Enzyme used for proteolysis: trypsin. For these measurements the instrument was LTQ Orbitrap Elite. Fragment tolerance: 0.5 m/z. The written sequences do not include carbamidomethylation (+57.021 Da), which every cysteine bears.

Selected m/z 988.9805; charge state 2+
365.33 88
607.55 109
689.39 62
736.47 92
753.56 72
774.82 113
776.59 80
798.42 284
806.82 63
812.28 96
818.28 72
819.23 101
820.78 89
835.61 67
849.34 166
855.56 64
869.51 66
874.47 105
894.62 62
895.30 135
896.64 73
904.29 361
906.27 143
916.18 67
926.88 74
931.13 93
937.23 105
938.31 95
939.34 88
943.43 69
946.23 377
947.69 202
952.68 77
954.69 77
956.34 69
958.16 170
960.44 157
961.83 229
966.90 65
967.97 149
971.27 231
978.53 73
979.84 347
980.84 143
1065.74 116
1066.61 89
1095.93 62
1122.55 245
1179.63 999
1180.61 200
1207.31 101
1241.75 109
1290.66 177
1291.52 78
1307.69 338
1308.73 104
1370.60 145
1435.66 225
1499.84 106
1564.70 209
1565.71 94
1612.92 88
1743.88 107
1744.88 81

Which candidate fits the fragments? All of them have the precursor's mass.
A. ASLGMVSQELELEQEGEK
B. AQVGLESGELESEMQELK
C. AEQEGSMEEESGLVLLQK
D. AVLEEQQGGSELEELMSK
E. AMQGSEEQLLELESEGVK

The peptide is AVLEEQQGGSELEELMSK (D). Matched b and y ions: 2 for A, 0 for B, 1 for C, 19 for D and 0 for E.

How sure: 99%
Fragment assignments:
mz,ion
365.33,y3
607.55,y5
736.47,y6
798.42,b7
849.34,y7
855.56,b8
894.62,b9-H2O
904.29,y16++
960.44,y8-H2O
978.53,y8
979.84,precursor-H2O++
1065.74,y9
1066.61,y9 13C
1122.55,y10
1179.63,y11
1180.61,y11 13C
1241.75,b12
1290.66,y12-NH3
1291.52,y12-NH3 13C
1307.69,y12
1308.73,y12 13C
1370.60,b13
1435.66,y13
1499.84,b14
1564.70,y14
1565.71,y14 13C
1612.92,b15
1743.88,b16
1744.88,b16 13C